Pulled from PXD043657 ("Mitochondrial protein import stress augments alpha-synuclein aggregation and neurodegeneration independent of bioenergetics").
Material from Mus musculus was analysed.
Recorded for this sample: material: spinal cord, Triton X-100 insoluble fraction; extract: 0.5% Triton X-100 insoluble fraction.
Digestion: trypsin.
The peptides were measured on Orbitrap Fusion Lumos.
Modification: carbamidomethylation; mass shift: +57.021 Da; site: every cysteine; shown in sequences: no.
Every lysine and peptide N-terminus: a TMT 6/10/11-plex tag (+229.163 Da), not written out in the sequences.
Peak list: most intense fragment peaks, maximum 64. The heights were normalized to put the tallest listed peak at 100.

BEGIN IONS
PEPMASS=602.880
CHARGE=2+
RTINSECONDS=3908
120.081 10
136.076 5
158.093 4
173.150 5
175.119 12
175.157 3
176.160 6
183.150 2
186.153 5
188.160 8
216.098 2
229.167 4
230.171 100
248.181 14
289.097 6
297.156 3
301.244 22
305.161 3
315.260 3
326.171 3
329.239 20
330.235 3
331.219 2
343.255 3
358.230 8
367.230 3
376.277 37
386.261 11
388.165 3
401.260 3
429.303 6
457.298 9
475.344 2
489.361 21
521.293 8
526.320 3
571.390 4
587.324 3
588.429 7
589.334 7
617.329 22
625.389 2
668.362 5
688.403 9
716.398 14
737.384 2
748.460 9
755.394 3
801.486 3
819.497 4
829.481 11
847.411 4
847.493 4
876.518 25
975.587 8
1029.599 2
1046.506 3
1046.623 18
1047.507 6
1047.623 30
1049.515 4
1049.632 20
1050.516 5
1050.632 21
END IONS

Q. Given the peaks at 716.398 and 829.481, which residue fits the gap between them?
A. The interval measures 113.083 and matches leucine or isoleucine (L/I), residue mass 113.084.

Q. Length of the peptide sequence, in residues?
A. The peptide is 7 residues long.

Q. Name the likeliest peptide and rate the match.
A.
  VGACVLK (confidence 99%)

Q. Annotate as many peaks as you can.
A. y1 376.277, y2 489.361, y3 588.429, y4 748.460, y5 819.497, y6 876.518, b1 329.239, b2 386.261, b3 457.298, b4 617.329, b5 716.398, b6 829.481, a1 301.244, a3 429.303, a4 589.334, a5 688.403, a6 801.486, GAC internal 289.097, GACV internal 388.165, whole tag 230.171

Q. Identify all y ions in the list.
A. y1, y2, y3, y4, y5 and y6.

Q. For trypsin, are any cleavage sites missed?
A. None present.